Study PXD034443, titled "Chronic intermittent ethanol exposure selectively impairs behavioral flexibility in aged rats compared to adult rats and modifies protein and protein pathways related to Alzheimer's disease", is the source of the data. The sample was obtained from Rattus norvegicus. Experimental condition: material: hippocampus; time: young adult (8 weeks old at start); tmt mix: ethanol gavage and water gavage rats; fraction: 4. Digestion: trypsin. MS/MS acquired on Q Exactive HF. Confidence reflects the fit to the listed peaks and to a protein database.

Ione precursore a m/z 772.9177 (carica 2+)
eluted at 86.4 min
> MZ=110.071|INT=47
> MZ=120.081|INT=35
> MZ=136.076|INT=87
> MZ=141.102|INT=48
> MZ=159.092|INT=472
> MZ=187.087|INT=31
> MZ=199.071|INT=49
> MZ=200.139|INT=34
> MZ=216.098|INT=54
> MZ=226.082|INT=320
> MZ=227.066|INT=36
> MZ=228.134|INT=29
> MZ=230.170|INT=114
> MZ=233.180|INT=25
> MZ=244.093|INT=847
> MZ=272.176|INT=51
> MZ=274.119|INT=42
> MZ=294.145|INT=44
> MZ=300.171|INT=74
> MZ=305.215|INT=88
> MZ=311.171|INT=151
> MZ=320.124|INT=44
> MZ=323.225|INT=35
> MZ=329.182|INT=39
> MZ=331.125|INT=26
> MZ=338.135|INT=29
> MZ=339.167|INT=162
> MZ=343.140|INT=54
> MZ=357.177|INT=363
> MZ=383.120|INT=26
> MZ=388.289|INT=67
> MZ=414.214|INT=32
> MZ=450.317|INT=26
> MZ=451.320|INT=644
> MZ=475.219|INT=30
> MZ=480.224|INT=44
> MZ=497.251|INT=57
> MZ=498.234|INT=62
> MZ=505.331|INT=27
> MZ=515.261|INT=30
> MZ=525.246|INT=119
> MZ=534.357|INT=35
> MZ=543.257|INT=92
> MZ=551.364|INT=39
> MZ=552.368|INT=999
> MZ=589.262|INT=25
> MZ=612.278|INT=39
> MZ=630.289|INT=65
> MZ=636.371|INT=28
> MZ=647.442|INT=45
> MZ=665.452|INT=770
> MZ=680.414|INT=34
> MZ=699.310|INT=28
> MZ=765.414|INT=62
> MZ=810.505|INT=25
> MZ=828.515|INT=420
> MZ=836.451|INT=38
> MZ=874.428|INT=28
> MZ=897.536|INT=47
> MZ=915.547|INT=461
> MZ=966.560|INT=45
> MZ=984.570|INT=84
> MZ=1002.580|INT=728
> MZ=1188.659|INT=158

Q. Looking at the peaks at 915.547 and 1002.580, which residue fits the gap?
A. A gap of 87.033 fits serine (S), residue mass 87.032.

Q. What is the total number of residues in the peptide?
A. Residue count: 10.

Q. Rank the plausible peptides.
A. ENLWSSYLTK(+304.21) (99%)

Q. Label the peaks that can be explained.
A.
- y2, 552.368
- b2, 244.093
- y3, 665.452
- y6, 1002.580
- y1, 451.320
- W immonium, 159.092
- y5, 915.547
- y4, 828.515
- b3, 357.177
- b2-H2O, 226.082
- b3-H2O, 339.167
- y7, 1188.659
- b4-H2O, 525.246
- b4, 543.257
- intact tag, 305.215
- Y immonium, 136.076
- y6-H2O, 984.570
- internal LW, 300.171
- b5, 630.289
- a2, 216.098
- internal LW-CO, 272.176
- y5-H2O, 897.536
- y3-H2O, 647.442
- internal SSY-H2O, 320.124
- internal WS, 274.119
- b5-H2O, 612.278
- a3, 329.182
- b2-NH3, 227.066
- y2-H2O, 534.357
- internal NL-CO, 200.139
- internal NLW, 414.214
- a4, 515.261
- internal NL, 228.134
- internal SSY, 338.135
- b6-H2O, 699.310
- y4-H2O, 810.505

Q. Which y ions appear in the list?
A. y1, y2, y3, y4, y5, y6 and y7.

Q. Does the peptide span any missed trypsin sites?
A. Zero.